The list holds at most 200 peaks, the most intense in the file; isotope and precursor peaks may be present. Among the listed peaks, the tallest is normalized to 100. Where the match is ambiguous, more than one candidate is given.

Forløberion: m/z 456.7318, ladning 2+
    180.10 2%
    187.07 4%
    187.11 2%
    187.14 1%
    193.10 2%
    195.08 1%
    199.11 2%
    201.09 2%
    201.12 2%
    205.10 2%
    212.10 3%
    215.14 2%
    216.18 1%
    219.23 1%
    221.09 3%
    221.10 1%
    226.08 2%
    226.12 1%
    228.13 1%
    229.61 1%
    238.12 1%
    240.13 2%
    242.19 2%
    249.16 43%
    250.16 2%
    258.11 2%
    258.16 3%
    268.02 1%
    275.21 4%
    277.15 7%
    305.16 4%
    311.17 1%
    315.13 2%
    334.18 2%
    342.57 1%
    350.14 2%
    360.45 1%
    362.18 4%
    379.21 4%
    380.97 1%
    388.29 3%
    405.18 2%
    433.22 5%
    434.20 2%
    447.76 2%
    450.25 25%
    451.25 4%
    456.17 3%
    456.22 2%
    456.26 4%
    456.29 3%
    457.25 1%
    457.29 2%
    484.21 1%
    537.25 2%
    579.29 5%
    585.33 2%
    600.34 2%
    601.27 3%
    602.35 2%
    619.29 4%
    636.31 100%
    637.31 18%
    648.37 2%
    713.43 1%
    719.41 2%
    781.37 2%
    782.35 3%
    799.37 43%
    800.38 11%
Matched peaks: {"187.07": "int GE", "193.10": "int YG-CO", "201.09": "int EA", "205.10": "int GF", "221.09": "int YG", "249.16": "a2+", "250.16": "a2+ iso1", "258.11": "int GEA", "277.15": "b2+", "305.16": "y2-NH3+", "315.13": "int GEAG", "334.18": "b3+", "350.14": "int YGE", "362.18": "y3-NH3+", "379.21": "y3+", "433.22": "y4-NH3+", "450.25": "y4+", "451.25": "y4+ iso1", "579.29": "y5+", "619.29": "y6-NH3+", "636.31": "y6+", "637.31": "y6+ iso1", "781.37": "y7-H2O+", "782.35": "y7-NH3+", "799.37": "y7+", "800.38": "y7+ iso1"}
Proposed peptide: LYGEAGFR
How sure: almost certain
Also possible: none
Mods: none | Error: -1.2 ppm | Explained intensity: 79% | Bonds covered: 5 of 7 | Protein: NAD(P)-binding domain-containing protein (CT1076, Q8KDH4) | Position in protein: 150-157 | Precursor neutral mass: 911.449 Da | Order not fixed by the main ion series: G6-R8

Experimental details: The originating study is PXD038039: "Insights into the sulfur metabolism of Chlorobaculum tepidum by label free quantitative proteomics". Sample species: Chlorobaculum tepidum TLS. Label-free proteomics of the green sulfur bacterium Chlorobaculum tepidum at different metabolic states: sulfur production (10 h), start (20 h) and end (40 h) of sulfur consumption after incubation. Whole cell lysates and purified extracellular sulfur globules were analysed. Experimental condition: material: whole cell lysate; time: 20 hours post incubation. Proteins were proteolysed with trypsin. Spectra were acquired by HCD fragmentation.